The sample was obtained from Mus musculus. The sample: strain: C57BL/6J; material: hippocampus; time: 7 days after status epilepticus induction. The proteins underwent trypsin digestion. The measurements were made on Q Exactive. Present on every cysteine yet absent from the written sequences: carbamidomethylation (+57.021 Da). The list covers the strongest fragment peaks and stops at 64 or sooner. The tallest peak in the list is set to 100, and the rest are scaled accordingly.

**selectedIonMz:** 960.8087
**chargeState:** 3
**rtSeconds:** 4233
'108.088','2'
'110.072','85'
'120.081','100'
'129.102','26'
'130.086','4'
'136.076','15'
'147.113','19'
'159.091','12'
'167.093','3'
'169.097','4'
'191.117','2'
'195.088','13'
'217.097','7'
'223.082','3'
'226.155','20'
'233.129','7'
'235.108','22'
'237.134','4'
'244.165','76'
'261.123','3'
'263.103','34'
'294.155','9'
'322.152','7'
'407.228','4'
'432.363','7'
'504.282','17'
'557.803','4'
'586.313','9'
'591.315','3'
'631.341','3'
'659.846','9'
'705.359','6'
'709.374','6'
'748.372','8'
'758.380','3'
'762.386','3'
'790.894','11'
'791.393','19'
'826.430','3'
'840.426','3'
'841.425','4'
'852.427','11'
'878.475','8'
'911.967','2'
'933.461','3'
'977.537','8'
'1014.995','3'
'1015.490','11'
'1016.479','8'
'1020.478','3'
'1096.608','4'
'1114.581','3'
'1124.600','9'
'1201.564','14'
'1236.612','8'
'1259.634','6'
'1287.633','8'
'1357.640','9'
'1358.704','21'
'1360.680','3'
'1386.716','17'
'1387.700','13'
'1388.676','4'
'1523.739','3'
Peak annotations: y1 at 147.113 | y2 at 244.165 | y3 at 407.228 | y4 at 504.282 | y5 at 591.315 | y6 at 705.359 | y7 at 852.427 | y8 at 1015.490 | y9 at 1201.564 | y11 at 1357.640 | b2 at 263.103 | b8 at 1020.478 | b11 at 1287.633 | b12 at 1386.716 | b13^2 at 762.386 | b14^2 at 790.894 | b15^2 at 840.426 | b16^2 at 933.461 | b17^2 at 1014.995 | y1-H2O at 129.102 | y1-NH3 at 130.086 | y2-H2O at 226.155 | a2 at 235.108 | a11 at 1259.634 | a12 at 1358.704 | internal-HG-CO at 167.093 | internal-PA at 169.097 | internal-HG at 195.088 | internal-PY-CO at 233.129 | internal-VH at 237.134 | internal-PY at 261.123 | internal-VHG at 294.155 | H immonium at 110.072 | F immonium at 120.081 | Y immonium at 136.076 | W immonium at 159.091 | b14^2+i at 791.393
Candidate: FDFPDELRPAVVHGVWYFNSPYPK - 99%
Theoretical neutral mass: 2879.4071 Da
Precursor mass error: -1.0 ppm
Backbone bonds with an ion: 15 of 23
Precursor neutral mass: 2879.404 Da
Residues the ladder does not order: F1-D2, F3-R8, P9-V11